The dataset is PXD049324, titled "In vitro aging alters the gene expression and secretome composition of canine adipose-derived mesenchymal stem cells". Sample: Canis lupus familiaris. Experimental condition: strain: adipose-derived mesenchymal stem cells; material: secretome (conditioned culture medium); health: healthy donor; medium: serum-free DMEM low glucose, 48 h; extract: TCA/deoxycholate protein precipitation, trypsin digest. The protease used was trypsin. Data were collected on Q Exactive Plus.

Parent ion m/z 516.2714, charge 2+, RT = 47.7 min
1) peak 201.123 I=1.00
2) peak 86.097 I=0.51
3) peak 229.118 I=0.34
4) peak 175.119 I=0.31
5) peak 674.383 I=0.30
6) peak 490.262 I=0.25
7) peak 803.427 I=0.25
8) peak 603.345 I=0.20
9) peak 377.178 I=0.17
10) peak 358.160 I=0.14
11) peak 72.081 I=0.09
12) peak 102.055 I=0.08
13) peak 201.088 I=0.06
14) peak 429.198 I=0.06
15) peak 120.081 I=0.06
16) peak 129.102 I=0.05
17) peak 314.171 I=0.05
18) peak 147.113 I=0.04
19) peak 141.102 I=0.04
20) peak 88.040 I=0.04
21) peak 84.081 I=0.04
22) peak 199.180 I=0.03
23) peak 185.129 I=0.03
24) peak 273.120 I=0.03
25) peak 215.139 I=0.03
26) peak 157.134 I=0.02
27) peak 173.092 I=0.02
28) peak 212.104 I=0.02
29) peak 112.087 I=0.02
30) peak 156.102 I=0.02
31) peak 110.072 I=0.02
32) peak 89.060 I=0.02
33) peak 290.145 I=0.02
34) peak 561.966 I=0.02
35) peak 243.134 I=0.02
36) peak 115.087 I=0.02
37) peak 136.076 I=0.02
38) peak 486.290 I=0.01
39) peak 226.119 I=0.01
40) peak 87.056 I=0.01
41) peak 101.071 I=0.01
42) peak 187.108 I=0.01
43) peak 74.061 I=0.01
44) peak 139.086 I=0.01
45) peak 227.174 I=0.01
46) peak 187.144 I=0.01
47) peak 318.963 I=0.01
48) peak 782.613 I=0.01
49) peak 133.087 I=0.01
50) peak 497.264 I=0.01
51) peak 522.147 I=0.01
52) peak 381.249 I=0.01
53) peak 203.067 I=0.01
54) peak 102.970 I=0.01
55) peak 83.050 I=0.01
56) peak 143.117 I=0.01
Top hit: DLEALISDR, probability 99%
Modifications: none | Chemical formula: C43H74N12O17 | Precursor error: -1.2 ppm | Matched intensity: 86% | Bonds covered: 7 of 8 | Neutral mass: 1030.528 Da
Ions assigned: 86.10 Imm-L/I; 88.04 a1; 102.06 Imm-E; 112.09 Imm-R-17; 157.13 int(AL-28); 173.09 int(EA-28); 175.12 y1; 185.13 int(AL); 199.18 int(LI-28); 201.09 int(EA); 201.12 a2; 203.07 int(SD); 215.14 int(LE-28); 227.17 int(LI); 229.12 b2; 243.13 int(LE); 273.12 y2-17; 290.15 y2; 314.17 int(LEA); 358.16 b3; 377.18 y3; 429.20 b4; 490.26 y4; 603.35 y5; 674.38 y6; 803.43 y7